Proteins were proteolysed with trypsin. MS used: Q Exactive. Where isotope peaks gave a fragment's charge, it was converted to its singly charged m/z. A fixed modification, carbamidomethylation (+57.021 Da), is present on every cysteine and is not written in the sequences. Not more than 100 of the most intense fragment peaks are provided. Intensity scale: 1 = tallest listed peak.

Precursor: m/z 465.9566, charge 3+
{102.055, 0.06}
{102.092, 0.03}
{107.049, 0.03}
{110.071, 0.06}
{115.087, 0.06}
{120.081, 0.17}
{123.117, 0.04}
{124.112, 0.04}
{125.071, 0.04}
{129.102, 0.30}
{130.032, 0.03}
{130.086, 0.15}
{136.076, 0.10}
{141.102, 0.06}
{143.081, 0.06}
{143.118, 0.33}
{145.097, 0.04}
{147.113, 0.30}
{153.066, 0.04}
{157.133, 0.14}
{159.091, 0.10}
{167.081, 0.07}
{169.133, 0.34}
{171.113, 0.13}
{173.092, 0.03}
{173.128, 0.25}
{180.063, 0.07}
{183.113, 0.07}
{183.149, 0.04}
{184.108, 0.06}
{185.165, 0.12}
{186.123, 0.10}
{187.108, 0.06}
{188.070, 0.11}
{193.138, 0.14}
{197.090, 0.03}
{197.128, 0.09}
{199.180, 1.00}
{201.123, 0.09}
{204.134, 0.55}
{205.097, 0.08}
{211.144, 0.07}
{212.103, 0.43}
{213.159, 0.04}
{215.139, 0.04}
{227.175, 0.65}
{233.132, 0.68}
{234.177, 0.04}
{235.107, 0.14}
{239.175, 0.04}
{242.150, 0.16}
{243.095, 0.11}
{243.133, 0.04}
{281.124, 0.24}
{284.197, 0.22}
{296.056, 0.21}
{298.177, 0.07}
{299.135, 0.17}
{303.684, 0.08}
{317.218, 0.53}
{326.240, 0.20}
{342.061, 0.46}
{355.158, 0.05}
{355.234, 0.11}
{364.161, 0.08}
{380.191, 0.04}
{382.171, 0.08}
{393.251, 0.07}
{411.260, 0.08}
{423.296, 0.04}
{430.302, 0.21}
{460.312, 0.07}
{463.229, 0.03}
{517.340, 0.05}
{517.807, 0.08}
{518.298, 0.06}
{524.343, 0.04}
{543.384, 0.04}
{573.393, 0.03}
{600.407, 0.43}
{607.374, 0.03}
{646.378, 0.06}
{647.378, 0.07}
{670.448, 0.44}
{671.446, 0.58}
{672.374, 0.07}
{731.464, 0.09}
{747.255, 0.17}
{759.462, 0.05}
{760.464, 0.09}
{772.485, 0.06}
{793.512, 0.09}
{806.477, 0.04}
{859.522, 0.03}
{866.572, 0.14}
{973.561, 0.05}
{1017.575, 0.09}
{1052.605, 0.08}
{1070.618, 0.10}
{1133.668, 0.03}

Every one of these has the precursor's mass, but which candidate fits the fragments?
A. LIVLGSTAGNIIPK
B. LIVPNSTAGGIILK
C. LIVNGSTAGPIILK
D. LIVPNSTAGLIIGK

Candidate D, LIVPNSTAGLIIGK.

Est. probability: 99%
Fragment matches: 129.102 = y(1)-H2O, 130.086 = y(1)-NH3, 147.113 = y(1), 186.123 = y(2)-H2O, 187.108 = y(2)-NH3, 199.180 = a(2), 204.134 = y(2), 227.175 = b(2), 242.150 = int AGL, 281.124 = int PNS-H2O, 284.197 = int GLI, 299.135 = int PNS, 317.218 = y(3), 326.240 = b(3), 355.234 = int AGLI, 423.296 = b(4), 430.302 = y(4), 543.384 = y(5), 600.407 = y(6), 671.446 = y(7), 772.485 = y(8), 859.522 = y(9), 973.561 = y(10), 1052.605 = y(11)-H2O, 1070.618 = y(11)